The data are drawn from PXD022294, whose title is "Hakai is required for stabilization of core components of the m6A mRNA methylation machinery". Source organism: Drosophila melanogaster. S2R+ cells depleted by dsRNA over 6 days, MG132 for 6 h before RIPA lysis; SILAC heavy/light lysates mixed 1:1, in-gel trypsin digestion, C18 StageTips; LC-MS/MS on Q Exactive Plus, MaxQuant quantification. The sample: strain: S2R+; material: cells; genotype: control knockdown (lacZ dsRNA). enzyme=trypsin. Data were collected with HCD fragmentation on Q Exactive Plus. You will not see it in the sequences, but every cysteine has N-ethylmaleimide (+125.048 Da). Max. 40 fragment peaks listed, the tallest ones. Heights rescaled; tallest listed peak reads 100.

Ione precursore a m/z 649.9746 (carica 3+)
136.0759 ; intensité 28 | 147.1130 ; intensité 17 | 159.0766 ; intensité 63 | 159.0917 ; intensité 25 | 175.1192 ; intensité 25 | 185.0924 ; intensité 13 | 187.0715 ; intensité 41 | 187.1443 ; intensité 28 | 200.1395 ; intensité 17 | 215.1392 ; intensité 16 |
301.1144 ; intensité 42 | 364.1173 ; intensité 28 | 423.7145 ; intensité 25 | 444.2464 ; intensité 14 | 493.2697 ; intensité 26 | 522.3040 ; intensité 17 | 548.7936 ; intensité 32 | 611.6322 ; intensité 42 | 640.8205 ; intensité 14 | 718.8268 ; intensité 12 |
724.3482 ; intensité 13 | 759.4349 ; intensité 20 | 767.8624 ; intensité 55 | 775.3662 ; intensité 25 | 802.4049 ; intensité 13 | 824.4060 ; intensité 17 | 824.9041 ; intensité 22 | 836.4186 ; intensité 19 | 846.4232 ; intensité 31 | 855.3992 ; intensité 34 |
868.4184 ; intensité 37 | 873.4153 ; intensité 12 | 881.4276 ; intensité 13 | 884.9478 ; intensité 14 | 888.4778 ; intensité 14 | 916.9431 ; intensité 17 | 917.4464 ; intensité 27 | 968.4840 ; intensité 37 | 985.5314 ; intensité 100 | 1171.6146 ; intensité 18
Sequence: DANLSEM(ox)WPEGAQDIKK
Confidence in the match: confident, 99%
PTMs: oxidation on M7
Calculated mass: 1946.9044 Da
Mass error: -1.2 ppm
Intensity explained: 58%
Cleavages seen: 10 of 16
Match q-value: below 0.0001
From protein: Unconventional myosin ID (Myo31DF, Q23978)
Location: 535-551
Species: Drosophila melanogaster
Stretches of unproven order: E6-M7, G11-K16
Peak labels:
y1	147.1130
a2	159.0766
imm. W	159.0917
b2	187.0715
b3	301.1144
internal SEM(ox)	364.1173
y9²⁺	493.2697
y16³⁺	611.6322
y12²⁺	724.3482
y7	759.4349
y13²⁺	767.8624
y14²⁺	824.4060
y14²⁺ 13C	824.9041
y15²⁺	881.4276
y16-CH4SO²⁺	884.9478
y8	888.4778
y16²⁺	916.9431
y16²⁺ 13C	917.4464
y9	985.5314
y10	1171.6146